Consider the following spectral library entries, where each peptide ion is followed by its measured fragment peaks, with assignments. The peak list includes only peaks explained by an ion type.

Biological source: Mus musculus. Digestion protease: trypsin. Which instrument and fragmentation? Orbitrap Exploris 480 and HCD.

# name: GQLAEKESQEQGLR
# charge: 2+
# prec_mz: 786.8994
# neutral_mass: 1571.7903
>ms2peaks
MZ 158.092 INT 8 "a2"
MZ 169.061 INT 22 "b2-NH3"
MZ 175.119 INT 29 "y1"
MZ 185.128 INT 9 "LA internal"
MZ 186.087 INT 100 "b2"
MZ 201.087 INT 11 "AE internal"
MZ 258.109 INT 18 "QE internal"
MZ 299.171 INT 51 "b3"
MZ 313.186 INT 12 "QLA internal"
MZ 314.172 INT 7 "LAE internal"
MZ 345.224 INT 11 "y3"
MZ 353.181 INT 10 "b4-NH3"
MZ 370.208 INT 15 "b4"
MZ 442.229 INT 43 "QLAE internal"
MZ 537.780 INT 20 "y9++"
MZ 637.819 INT 20 "y11++"
MZ 694.362 INT 26 "y12++"
MZ 730.383 INT 13 "y6"
MZ 756.388 INT 11 "b7"
MZ 777.893 INT 11 "parent-H2O++"
MZ 778.392 INT 14 "parent-NH3++"
MZ 817.415 INT 65 "y7"
MZ 928.445 INT 8 "y8-H2O"
MZ 946.457 INT 89 "y8"
MZ 1074.554 INT 68 "y9"
MZ 1185.583 INT 9 "y10-H2O"
MZ 1203.595 INT 64 "y10"
MZ 1274.634 INT 59 "y11"
MZ 1387.717 INT 22 "y12"
//
Estimated probability: 99%